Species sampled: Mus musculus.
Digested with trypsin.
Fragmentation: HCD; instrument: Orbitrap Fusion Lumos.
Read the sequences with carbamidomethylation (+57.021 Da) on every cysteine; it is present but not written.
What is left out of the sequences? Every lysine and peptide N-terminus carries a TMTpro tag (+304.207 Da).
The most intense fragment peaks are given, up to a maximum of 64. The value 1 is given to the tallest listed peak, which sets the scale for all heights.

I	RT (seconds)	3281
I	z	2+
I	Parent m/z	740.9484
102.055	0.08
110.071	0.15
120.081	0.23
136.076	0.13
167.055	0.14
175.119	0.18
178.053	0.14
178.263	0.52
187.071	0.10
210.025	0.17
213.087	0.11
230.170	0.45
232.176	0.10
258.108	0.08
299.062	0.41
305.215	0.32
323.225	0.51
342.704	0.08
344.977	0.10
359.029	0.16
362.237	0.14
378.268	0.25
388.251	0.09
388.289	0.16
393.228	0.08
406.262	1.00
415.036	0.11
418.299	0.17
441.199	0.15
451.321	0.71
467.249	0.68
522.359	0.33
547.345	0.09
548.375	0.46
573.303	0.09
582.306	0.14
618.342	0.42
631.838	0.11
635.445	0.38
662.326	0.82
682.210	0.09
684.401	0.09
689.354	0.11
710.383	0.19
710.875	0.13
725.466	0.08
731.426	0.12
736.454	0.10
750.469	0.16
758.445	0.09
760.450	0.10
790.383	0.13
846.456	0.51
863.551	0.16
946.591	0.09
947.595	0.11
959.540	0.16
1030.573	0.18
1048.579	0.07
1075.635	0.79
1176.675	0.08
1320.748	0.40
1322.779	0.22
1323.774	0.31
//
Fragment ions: 406.26 b1, 1075.64 y7, 451.32 y1, 846.46 b5, 618.34 b3, 635.45 y3, 522.36 y2, 305.22 tag ion, 378.27 a1, 1030.57 b7, 959.54 b6, 863.55 y5, 750.47 y4, 441.20 internal-PDID, 731.43 b4
Peptide matches:
- TPDIDLAK (0.99)
Modifications: only the fixed ones
Calculated mass: 1479.8794 Da
Error: +1.9 ppm
Share of listed intensity explained: 38%
Cleavages seen: 6 of 7
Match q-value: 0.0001
Species: Mus musculus